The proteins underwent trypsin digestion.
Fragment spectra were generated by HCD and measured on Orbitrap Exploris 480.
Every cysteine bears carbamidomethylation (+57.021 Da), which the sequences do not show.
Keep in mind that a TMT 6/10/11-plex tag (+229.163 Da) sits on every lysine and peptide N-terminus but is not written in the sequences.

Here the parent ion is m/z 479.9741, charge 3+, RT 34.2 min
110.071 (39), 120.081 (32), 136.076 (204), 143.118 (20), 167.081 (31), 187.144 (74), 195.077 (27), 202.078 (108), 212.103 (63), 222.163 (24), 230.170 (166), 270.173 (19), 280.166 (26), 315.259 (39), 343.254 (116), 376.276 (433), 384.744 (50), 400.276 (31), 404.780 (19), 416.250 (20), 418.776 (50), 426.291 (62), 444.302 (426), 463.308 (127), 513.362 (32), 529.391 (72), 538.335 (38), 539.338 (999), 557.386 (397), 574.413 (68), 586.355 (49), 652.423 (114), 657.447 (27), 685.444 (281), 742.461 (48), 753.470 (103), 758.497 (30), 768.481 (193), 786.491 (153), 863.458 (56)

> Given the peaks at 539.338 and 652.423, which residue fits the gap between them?
That is a gap of 113.085, so it matches leucine or isoleucine (L/I) (residue mass 113.084).

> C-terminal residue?
K (lysine).

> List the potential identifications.
ITIQTIYK
Confidence: secure

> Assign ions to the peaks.
539.338: y2; 376.276: y1; 444.302: b2; 557.386: b3; 685.444: b4; 136.076: Y immonium; 768.481: b5-H2O; 230.170: whole tag; 786.491: b5; 343.254: b1; 652.423: y3; 753.470: y4; 529.391: a3; 426.291: b2-H2O; 315.259: a1; 758.497: a5; 657.447: a4; 270.173: y2(2+)

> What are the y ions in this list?
y1, y2, y3 and y4.

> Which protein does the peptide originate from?
ATPase (EG352_03285, A0AAD0YTJ0, Chryseobacterium indologenes), residues 116 to 123; it is shared, with other genes numbering 1.